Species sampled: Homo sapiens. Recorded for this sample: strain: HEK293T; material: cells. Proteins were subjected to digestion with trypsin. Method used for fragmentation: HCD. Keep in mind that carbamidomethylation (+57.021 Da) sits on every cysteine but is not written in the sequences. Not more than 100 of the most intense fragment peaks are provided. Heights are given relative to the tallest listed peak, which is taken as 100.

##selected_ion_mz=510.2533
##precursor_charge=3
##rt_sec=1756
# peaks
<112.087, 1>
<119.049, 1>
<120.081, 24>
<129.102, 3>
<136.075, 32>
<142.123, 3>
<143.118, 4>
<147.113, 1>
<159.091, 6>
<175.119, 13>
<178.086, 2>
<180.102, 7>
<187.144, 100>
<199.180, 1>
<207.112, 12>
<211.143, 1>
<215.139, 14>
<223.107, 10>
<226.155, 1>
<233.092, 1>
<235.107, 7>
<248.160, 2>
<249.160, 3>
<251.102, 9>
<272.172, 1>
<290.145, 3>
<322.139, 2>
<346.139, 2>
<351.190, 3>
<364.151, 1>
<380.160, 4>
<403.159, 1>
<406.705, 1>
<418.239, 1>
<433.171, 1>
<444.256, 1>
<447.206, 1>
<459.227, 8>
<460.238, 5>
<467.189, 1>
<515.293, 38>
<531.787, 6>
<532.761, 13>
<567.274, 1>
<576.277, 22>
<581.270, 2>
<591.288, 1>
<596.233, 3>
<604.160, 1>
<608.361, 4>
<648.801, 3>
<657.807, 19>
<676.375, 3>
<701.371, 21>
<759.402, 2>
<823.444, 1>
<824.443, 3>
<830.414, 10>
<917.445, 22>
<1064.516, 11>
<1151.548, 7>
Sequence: TLYSFSEWPKDR - very high, 99%
Calculated mass: 1527.7358 Da
Error: +1.5 ppm
Explained intensity: 86%
Cleavages seen: 10 of 11
Order taken from the database: T1-L2
Fragment ions: y(1) +R (175.119) | y(2) +D (290.145) | y(3) +K (418.239) | y(4) +P (515.293) | y(5) +W (701.371) | y(5)²⁺ (351.190) | y(6) +E (830.414) | y(7) +S (917.445) | y(7)²⁺ (459.227) | y(8) +F (1064.516) | y(8)²⁺ (532.761) | y(9) +S (1151.548) | y(9)²⁺ (576.277) | y(10)²⁺ +Y (657.807) | b(2) +TL (215.139) | y(6)-H2O²⁺ (406.705) | y(9)-H2O²⁺ (567.274) | y(10)-H2O²⁺ (648.801) | a(2) (187.144) | internal SF-CO (207.112) | internal YS-CO (223.107) | internal PK (226.155) | internal YS-H2O (233.092) | internal SF (235.107) | internal YS (251.102) | internal SFS (322.139) | internal FSE-H2O (346.139) | internal FSE (364.151) | internal SEW (403.159) | Imm-R-NH3 (112.087) | Imm-F (120.081) | Imm-Y (136.075) | Imm-W (159.091)
Looks chimeric with: RVVYSAFLM[+15.9949]ATPR, 3+, precursor 509.61. Ions: y(2) (272.172) | y(4) (444.256) | y(5) (591.288) | b(6) (676.375) | b(7) (823.444)